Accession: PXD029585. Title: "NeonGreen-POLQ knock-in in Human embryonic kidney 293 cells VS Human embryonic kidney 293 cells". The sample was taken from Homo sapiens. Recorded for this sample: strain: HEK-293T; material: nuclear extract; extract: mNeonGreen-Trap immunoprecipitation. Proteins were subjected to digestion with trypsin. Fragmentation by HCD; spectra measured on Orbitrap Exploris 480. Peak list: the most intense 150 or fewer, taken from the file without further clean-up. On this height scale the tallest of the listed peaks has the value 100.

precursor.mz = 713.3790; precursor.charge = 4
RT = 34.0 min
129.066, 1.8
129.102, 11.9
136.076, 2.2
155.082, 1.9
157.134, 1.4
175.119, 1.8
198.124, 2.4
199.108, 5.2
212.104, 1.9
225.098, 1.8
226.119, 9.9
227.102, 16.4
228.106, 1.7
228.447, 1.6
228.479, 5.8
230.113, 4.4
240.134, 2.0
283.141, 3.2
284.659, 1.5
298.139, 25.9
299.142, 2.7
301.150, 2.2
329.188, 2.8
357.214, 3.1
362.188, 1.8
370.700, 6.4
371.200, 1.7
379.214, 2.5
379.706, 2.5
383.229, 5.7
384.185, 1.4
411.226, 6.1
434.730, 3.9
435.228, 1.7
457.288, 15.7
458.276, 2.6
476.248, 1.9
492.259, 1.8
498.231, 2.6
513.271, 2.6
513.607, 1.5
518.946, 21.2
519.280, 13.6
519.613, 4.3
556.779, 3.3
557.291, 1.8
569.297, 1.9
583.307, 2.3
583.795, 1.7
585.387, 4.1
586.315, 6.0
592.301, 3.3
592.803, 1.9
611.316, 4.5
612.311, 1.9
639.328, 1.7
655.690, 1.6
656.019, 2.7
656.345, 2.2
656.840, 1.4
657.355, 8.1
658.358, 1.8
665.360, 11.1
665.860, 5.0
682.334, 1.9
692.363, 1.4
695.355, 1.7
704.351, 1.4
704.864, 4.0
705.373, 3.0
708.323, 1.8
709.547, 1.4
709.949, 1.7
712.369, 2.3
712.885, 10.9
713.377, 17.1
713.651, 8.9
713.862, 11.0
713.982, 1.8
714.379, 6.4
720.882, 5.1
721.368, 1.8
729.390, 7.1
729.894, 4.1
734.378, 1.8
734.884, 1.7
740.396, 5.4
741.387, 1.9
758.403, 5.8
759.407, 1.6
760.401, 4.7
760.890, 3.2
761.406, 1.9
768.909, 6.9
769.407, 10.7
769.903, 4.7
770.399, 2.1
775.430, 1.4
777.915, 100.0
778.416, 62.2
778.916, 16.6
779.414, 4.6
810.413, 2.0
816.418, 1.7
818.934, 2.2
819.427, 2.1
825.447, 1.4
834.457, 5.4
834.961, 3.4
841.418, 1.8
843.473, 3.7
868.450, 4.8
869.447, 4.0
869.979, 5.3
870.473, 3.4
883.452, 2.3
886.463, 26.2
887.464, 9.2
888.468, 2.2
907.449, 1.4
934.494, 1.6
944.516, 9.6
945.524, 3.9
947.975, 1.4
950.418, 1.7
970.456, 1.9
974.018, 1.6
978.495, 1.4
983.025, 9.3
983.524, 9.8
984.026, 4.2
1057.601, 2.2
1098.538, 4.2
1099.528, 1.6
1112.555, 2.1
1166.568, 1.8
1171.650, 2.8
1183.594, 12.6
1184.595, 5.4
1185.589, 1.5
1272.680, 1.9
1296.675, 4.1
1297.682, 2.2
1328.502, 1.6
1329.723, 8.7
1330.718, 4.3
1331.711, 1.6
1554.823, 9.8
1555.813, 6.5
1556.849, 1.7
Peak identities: 457.288 = y4, 585.387 = y5 +K, 843.473 = y7 +EE, 944.516 = y8 +T, 1057.601 = y9 +I, 1171.650 = y10 +N, 1272.680 = y11 +T, 1329.723 = y12 +G, 665.360 = y12++, 729.390 = y13++ +Q, 1554.823 = y14 +P, 777.915 = y14++, 518.946 = y14+++, 834.457 = y15++ +I, 869.979 = y16++ +A, 934.494 = y17++ +E, 983.025 = y18++ +P, 655.690 = y18+++, 357.214 = b3 +KEV, 586.315 = b5 +TQ, 657.355 = b6 +A, 758.403 = b7 +T, 379.706 = b7++, 886.463 = b8 +Q, 492.259 = b9++ +P, 1112.555 = b10 +E, 556.779 = b10++, 1183.594 = b11 +A, 592.301 = b11++, 1296.675 = b12 +I, 129.102 = y1-H2O, 825.447 = y7-H2O, 656.345 = y12-H2O++, 720.882 = y13-NH3++, 768.909 = y14-H2O++, 769.407 = y14-NH3++, 974.018 = y18-H2O++, 240.134 = b2-H2O, 569.297 = b5-NH3, 284.659 = b5-H2O++, 740.396 = b7-H2O, 741.387 = b7-NH3, 370.700 = b7-H2O++, 868.450 = b8-H2O, 434.730 = b8-H2O++, 1166.568 = b11-NH3, 583.795 = b11-NH3++, 713.377 = p++++, 155.082 = internal PG, 198.124 = internal QP-CO, 199.108 = internal PE-CO, 212.104 = internal TQ-H2O, 226.119 = internal QP, 227.102 = internal PE, 230.113 = internal TQ, 283.141 = internal PQG, 298.139 = internal PEA, 301.150 = internal TQA, 384.185 = internal PQGT, 411.226 = internal PEAI, 498.231 = internal PQGTN, 611.316 = internal PQGTNI, 228.106 = internal PE isotope, 299.142 = internal PEA isotope, 371.200 = b7-H2O++ isotope, 435.228 = b8-H2O++ isotope, 519.280 = y14+++ isotope, 519.613 = y14+++ 2nd isotope, 592.803 = b11++ isotope, 656.019 = y18+++ isotope, 658.358 = b6 isotope, 665.860 = y12++ isotope, 729.894 = y13++ isotope, 759.407 = b7 isotope, 769.903 = y14-NH3++ isotope, 770.399 = y14-NH3++ 2nd isotope, 778.416 = y14++ isotope, 778.916 = y14++ 2nd isotope, 779.414 = y14++ 3rd isotope, 834.961 = y15++ isotope, 869.447 = b8-H2O isotope, 887.464 = b8 isotope, 888.468 = b8 2nd isotope, 945.524 = y8 isotope, 983.524 = y18++ isotope, 984.026 = y18++ 2nd isotope, 1184.595 = b11 isotope, 1185.589 = b11 2nd isotope, 1297.682 = b12 isotope, 1330.718 = y12 isotope, 1331.711 = y12 2nd isotope, 1555.813 = y14 isotope
Putative IDs:
1) KEVTQATQPEAIPQGTNITEEKPGRK, very high
Elemental formula: C121H204N36O43; Explained intensity: 81%; Bond coverage: 18 of 25; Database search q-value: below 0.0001; Protein: BCL-6 corepressor (BCOR, Q6W2J9); Protein's organism: Homo sapiens; Order not shown by the fragments: K1-V3, T4-Q5, P23-K26